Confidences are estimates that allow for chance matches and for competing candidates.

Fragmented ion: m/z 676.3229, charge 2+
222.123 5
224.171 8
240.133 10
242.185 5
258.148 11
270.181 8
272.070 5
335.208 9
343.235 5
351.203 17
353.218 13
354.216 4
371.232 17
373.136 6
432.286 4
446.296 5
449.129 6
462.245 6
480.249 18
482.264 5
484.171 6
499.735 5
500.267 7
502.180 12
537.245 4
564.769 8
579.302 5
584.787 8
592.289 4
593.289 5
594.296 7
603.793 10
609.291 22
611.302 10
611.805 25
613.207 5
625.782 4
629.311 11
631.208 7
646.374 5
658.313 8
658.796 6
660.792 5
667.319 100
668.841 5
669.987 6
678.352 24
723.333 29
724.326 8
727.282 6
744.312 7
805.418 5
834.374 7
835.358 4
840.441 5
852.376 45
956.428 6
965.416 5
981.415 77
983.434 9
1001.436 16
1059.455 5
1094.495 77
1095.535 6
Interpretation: EKLEENEEFGK (near certain, 99%)
Molecular formula: C58H90N14O23
Monoisotopic mass: 1350.6303 Da
Error: +0.7 ppm
Intensity explained: 69%
Bond coverage: 8 of 10
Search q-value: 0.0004
Measured neutral mass: 1350.631 Da
Identified fragments: y3 (351.203), y4 (480.249), y5 (609.291), y6 (723.333), y7 (852.376), y8 (981.415), y9 (1094.495), y10^2+ (611.805), b2 (258.148), b3 (371.232), b4 (500.267), b5 (629.311), b8 (1001.436), y7-18 (834.374), y7-17 (835.358), b2-18 (240.133), b3-18 (353.218), b4-18 (482.264), b5-18 (611.302), b8-18 (983.434), a3 (343.235), prec-18^2+ (667.319), int. KL (242.185), int. EEN (373.136), int. EENE (502.180)

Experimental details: The sample comes from Adineta vaga. The sample: material: whole animal soluble protein extract. Proteolysis: trypsin. Which instrument? timsTOF Pro.